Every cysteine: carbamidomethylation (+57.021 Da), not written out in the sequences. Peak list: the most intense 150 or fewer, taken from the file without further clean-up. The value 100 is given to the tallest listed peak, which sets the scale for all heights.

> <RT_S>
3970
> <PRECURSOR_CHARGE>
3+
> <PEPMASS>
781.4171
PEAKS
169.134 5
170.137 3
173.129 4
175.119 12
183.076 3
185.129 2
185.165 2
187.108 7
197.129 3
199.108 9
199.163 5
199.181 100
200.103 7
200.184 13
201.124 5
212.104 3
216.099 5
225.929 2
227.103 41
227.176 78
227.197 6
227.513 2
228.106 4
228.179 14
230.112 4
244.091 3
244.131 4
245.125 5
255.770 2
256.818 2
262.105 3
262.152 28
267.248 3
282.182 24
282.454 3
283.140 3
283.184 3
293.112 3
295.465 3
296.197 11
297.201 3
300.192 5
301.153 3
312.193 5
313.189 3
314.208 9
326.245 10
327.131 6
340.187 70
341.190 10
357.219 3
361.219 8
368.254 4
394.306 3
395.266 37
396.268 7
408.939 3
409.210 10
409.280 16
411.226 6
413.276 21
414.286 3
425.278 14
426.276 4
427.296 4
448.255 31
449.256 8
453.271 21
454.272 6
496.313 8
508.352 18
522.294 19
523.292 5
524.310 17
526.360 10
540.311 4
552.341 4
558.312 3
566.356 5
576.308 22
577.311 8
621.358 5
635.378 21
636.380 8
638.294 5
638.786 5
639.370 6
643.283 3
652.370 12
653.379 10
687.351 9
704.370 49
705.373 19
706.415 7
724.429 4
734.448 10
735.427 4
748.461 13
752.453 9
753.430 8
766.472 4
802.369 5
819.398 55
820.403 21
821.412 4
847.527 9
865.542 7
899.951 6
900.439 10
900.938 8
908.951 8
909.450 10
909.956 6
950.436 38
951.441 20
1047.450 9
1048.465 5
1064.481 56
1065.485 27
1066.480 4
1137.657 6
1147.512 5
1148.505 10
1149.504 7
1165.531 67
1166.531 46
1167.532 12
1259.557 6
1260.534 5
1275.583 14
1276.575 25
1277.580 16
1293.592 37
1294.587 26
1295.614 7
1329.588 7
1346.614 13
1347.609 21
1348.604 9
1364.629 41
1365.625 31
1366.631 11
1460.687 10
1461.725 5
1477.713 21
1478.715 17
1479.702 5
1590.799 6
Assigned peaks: 173.129 (internal SL-CO), 175.119 (y1), 185.129 (internal LA), 187.108 (internal VS), 199.108 (internal PE-CO), 199.181 (a2), 200.103 (internal AQ), 200.184 (a2 isotope), 201.124 (internal SL), 212.104 (internal QT-H2O), 216.099 (internal TN), 227.103 (internal PE), 227.176 (b2), 230.112 (internal QT), 244.091 (internal DQ), 245.125 (y2-NH3), 262.152 (y2), 282.182 (internal IVS-H2O), 283.140 (internal AQT-H2O), 283.184 (internal IVS-H2O isotope), 300.192 (internal IVS), 301.153 (internal AQT), 313.189 (internal LAQ), 326.245 (b3), 340.187 (internal LPE), 341.190 (internal LPE isotope), 361.219 (y3), 395.266 (b4-H2O), 396.268 (b4-H2O isotope), 413.276 (b4), 448.255 (y4), 449.256 (y4 isotope), 453.271 (internal LPEL), 454.272 (internal LPEL isotope), 508.352 (b5-H2O), 524.310 (internal PELLA), 526.360 (b5), 576.308 (y5), 577.311 (y5 isotope), 638.294 (y11-H2O²⁺), 638.786 (y11-NH3²⁺), 652.370 (internal PELLAQ), 653.379 (internal PELLAQ isotope), 687.351 (y6-NH3), 704.370 (y6), 705.373 (y6 isotope), 734.448 (b7-H2O), 752.453 (b7), 802.369 (y7-NH3), 819.398 (y7), 820.403 (y7 isotope), 821.412 (y7 2nd isotope), 847.527 (b8-H2O), 865.542 (b8), 899.951 (y16-H2O²⁺), 900.439 (y16-NH3²⁺), 900.938 (y16-NH3²⁺ isotope), 908.951 (y16²⁺), 909.450 (y16²⁺ isotope), 909.956 (y16²⁺ 2nd isotope), 950.436 (y8), 951.441 (y8 isotope), 1047.450 (y9-NH3), 1064.481 (y9), 1065.485 (y9 isotope), 1066.480 (y9 2nd isotope), 1147.512 (y10-H2O), 1148.505 (y10-NH3), 1149.504 (y10-NH3 isotope), 1165.531 (y10), 1166.531 (y10 isotope), 1167.532 (y10 2nd isotope), 1275.583 (y11-H2O), 1276.575 (y11-NH3), 1277.580 (y11-NH3 isotope), 1293.592 (y11), 1294.587 (y11 isotope), 1346.614 (y12-H2O), 1347.609 (y12-NH3), 1348.604 (y12-NH3 isotope), 1364.629 (y12), 1365.625 (y12 isotope), 1366.631 (y12 2nd isotope), 1460.687 (y13-NH3), 1477.713 (y13), 1478.715 (y13 isotope), 1590.799 (y14)
Best candidate: LIVSLPELLAQTNMDQQSVSR
Estimated confidence: very strong, 99%
Runners-up: none close
Chemical formula: C100H172N28O34S; Precursor mass error: -0.7 ppm; Bond coverage: 18 of 20; From protein: Chromatin modification-related protein EAF3 (FUG_LOCUS356003, A0A2H3G477); Position in protein: 382-402; Taxon: Gibberella zeae; Precursor neutral mass: 2341.229 Da; Order not shown by the fragments: P6-E7

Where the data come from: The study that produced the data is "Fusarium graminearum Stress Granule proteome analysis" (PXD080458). Sample organism: Fusarium graminearum. Stress granule-enriched fraction separated by SDS-PAGE; bands excised and trypsin digested; EASY-nLC-1000 with PepMap C18, 90 min gradient; Q Exactive, positive mode, data-dependent top-10 HCD. Peptides were produced with trypsin as the protease. Analysis was carried out on Q Exactive.